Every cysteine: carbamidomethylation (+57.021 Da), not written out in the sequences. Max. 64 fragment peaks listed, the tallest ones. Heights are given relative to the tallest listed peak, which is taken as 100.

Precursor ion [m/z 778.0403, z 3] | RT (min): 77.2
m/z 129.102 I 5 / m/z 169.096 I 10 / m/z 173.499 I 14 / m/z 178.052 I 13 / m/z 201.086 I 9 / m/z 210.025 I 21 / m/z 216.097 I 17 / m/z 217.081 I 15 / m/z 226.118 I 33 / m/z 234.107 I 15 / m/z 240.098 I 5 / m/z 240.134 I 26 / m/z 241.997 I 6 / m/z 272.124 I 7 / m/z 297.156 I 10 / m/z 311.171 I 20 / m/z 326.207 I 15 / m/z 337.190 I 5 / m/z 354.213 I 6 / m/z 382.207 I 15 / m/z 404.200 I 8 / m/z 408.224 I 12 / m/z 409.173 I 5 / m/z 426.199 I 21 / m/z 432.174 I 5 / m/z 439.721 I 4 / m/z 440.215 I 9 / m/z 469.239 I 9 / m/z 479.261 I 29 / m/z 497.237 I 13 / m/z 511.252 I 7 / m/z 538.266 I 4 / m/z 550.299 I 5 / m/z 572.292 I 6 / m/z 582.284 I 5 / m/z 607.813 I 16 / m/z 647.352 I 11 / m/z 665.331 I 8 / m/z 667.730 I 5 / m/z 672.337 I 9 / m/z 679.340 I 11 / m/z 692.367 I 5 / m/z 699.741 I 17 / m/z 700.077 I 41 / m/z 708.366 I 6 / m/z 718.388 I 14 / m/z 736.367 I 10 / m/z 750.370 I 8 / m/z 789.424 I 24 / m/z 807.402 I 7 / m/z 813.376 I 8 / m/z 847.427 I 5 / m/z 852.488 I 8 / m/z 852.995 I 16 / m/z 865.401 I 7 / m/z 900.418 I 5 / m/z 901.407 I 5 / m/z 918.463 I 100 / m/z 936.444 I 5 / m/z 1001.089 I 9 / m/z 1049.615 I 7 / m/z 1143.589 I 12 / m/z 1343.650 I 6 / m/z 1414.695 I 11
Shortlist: {"APAPAAPAAAEPQAEAPAAAASSEQS": "very high"}
PTMs: none
Theoretical neutral mass: 2331.0979 Da
Mass error: +0.5 ppm
Share of listed intensity explained: 57%
Cleavages seen: 13 of 25
Protein match: Brain acid soluble protein 1 (Basp1, Q91XV3)
Protein positions: 196-221
Precursor neutral mass: 2331.099 Da
Residues whose order the peaks leave open: A1-P2, P7-A8, P12-Q13, A14-E15, P17-E24, Q25-S26
What each peak is:
| m/z | ion |
|---|---|
| 169.10 | b2 |
| 201.09 | int. AE |
| 216.10 | y2-H2O |
| 217.08 | y2-NH3 |
| 226.12 | int. PQ |
| 234.11 | y2 |
| 240.13 | b3 |
| 272.12 | int. AAE |
| 297.16 | int. PQA |
| 311.17 | int. APAA |
| 337.19 | b4 |
| 382.21 | int. PAAAA |
| 408.22 | b5 |
| 426.20 | int. AEPQ |
| 432.17 | y4-H2O |
| 440.22 | int. PAAAE |
| 469.24 | int. PAAAAS |
| 479.26 | b6 |
| 497.24 | int. PQAEA |
| 647.35 | b8 |
| 718.39 | b9 |
| 789.42 | b10 |
| 918.46 | b11 |
| 1143.59 | b13 |
| 1343.65 | b15 |
| 1414.70 | b16 |

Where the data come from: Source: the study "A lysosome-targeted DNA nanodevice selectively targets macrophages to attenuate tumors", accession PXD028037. The analysed material came from Mus musculus. The digestion used trypsin. Mass spectrometer Orbitrap Fusion Lumos, fragmentation HCD.